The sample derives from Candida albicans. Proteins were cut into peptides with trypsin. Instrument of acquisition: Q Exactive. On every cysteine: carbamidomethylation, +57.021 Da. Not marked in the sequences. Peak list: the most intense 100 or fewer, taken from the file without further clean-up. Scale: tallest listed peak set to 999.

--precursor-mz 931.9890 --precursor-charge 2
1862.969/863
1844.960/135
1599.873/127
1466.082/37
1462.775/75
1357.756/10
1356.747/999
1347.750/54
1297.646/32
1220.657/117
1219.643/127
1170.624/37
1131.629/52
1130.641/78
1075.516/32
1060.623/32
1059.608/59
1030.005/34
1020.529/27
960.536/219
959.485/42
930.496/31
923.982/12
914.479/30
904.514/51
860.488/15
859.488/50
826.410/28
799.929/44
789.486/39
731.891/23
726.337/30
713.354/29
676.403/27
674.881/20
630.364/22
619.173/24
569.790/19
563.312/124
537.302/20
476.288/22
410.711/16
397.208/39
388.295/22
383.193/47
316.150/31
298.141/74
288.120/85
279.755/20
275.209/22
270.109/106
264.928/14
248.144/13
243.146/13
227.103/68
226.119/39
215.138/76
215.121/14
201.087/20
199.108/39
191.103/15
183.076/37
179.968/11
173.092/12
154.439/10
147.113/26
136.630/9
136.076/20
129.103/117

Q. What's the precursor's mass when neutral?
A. (m/z − 1.00728) × 2 = 1861.963 Da.

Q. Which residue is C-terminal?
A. Lysine (K).

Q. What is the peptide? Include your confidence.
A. [Acetyl]-SASLDKSLDDIISSNKK
Probability: 99%

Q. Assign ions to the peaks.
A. 129.10 y1-H2O; 147.11 y1; 173.09 a2; 183.08 b2-H2O; 201.09 b2; 270.11 b3-H2O; 275.21 y2; 288.12 b3; 298.14 int SLD-H2O; 316.15 int SLD; 383.19 b4-H2O; 476.29 y4; 563.31 y5; 676.40 y6; 713.35 b7-H2O; 731.89 y13++; 789.49 y7; 904.51 y8; 959.49 b9; 1219.64 y11; 1220.66 y11 isotope; 1347.75 y12; 1462.78 y13; 1862.97 p